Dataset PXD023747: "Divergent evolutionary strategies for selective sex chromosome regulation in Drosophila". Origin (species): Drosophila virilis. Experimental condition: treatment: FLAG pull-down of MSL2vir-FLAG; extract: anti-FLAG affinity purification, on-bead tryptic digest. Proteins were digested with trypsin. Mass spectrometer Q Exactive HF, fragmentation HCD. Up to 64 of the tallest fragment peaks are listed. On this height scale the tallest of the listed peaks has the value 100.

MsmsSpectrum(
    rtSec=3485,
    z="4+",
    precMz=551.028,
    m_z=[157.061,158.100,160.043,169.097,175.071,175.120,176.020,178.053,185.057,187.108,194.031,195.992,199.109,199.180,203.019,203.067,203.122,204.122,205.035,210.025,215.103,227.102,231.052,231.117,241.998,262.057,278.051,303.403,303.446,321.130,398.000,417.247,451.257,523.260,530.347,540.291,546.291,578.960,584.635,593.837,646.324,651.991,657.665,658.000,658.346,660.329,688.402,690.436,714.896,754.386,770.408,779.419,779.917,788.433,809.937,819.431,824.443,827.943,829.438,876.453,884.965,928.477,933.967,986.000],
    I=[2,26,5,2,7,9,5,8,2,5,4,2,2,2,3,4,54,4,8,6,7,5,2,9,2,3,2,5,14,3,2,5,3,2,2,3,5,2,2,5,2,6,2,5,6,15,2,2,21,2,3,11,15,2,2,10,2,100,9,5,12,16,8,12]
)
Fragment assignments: y(13)++ = 827.943, a(2) = 203.122, y(11)++ = 714.896, y(15)++ = 928.477, y(5) = 660.329, y(12)++ M+1 = 779.917, y(14)++ = 884.965, y(16)++ = 986.000, y(12)++ = 779.419, y(13)-NH3++ = 819.431, y(1) = 175.120, b(2) = 231.117, int(VD) = 215.103, int(DS-CO) = 175.071, y(10)++ = 658.346, y(4) = 546.291, y(9)++ = 593.837, int(VD-CO) = 187.108, int(PE) = 227.102, y(14)-NH3++ = 876.453, y(16)+++ M+1 = 658.000, y(3) = 417.247, int(DS) = 203.067, y(7)++ = 451.257, y(16)+++ = 657.665, int(PE-CO) = 199.109, y(6) = 788.433, int(DS-H2O) = 185.057
Suggested sequence: MVDSNPEIERELKNELER, probability 99%
Chemical formula: C91H153N27O34S
Monoisotopic mass: 2200.0794 Da
Cleavages seen: 14 of 17
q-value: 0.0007
Protein: Uncharacterized protein (Dvir\GJ23589, B4LVY8)
Protein positions: 96-113
Observed mass: 2200.083 Da